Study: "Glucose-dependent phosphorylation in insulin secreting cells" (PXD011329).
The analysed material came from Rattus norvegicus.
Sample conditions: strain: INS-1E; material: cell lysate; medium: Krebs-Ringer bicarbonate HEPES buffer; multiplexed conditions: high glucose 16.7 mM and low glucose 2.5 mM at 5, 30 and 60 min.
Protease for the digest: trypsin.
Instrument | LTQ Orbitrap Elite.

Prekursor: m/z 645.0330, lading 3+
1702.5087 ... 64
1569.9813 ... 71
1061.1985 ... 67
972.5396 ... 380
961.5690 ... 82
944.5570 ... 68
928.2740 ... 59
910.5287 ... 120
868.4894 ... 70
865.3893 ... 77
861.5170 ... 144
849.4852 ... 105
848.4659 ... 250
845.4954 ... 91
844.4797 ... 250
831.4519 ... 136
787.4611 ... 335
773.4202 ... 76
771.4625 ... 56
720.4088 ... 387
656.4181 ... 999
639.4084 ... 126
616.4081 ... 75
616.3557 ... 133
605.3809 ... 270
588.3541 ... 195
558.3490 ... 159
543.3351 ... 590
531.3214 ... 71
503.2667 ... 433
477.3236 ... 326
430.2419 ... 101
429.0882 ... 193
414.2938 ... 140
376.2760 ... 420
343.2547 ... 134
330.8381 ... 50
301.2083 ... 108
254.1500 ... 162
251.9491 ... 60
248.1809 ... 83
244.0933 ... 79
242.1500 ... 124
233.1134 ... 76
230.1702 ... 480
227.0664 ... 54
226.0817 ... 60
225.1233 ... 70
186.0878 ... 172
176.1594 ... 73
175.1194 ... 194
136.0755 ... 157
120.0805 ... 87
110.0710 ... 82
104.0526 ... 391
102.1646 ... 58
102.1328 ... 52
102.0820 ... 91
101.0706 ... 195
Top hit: [TMT6plex]-ALELMGQLQDQTK[TMT6plex], 0.99
Modifications: a TMT 6/10/11-plex tag on the N-terminus and a TMT 6/10/11-plex tag on K13 | Molecular formula: C78[13C]8H147N19[15N]2O26S | Calculated mass: 1932.0756 Da | Matched intensity: 60% | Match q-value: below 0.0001
Marked peaks: 376.28 = y1, 477.32 = y2, 605.38 = y3, 720.41 = y4, 848.47 = y5, 301.21 = b1, 414.29 = b2, 543.34 = b3, 656.42 = b4, 787.46 = b5, 844.48 = b6, 972.54 = b7, 588.35 = y3-NH3, 186.09 = int. GQ, 242.15 = int. QL, 244.09 = int. QD, 101.07 = imm(Q), 104.05 = imm(M), 230.17 = tag ion